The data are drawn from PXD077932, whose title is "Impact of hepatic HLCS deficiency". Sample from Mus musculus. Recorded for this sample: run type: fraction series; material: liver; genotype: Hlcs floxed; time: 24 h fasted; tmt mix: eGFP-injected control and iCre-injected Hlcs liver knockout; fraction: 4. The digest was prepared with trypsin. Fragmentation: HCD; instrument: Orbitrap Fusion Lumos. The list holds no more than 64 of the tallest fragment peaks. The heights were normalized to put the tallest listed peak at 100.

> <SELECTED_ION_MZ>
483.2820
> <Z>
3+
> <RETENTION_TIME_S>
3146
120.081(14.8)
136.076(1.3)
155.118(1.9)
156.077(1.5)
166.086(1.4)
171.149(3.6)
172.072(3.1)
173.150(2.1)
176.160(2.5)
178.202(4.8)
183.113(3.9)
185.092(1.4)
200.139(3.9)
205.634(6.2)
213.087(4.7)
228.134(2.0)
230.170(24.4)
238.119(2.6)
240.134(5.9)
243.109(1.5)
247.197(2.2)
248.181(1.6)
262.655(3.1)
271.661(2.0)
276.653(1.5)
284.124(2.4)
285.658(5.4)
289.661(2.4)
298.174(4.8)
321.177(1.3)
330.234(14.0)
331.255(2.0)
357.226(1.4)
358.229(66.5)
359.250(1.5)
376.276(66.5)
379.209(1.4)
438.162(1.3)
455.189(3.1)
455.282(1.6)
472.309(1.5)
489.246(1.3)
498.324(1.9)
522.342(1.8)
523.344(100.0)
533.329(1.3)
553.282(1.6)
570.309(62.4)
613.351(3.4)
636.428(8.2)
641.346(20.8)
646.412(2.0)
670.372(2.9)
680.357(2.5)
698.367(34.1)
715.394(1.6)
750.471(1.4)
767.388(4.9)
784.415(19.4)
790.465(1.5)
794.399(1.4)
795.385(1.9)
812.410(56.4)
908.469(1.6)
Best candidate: (tmt)-QPDAGNIFK(tmt) - almost certain
Bonds covered: 8 of 8; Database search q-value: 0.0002; Protein match: Regucalcin (Rgn, Q64374); Protein positions: 275-283; Order not shown by the fragments: none
Annotation: 376.276 = y1 +K(tmt), 523.344 = y2 +F, 636.428 = y3 +I, 750.471 = y4 +N, 358.229 = b1 +(tmt)-Q, 455.282 = b2 +P, 570.309 = b3 +D, 641.346 = b4 +A, 698.367 = b5 +G, 812.410 = b6 +N, 359.250 = y1-NH3, 790.465 = y5-NH3, 553.282 = b3-NH3, 680.357 = b5-H2O, 794.399 = b6-H2O, 795.385 = b6-NH3, 908.469 = b7-NH3, 330.234 = a1, 613.351 = a4, 670.372 = a5, 784.415 = a6, 172.072 = int GN, 185.092 = int PD-CO, 200.139 = int NI-CO, 213.087 = int PD, 228.134 = int NI, 243.109 = int AGN, 284.124 = int PDA, 455.189 = int PDAGN, 120.081 = imm. F, 230.170 = whole tag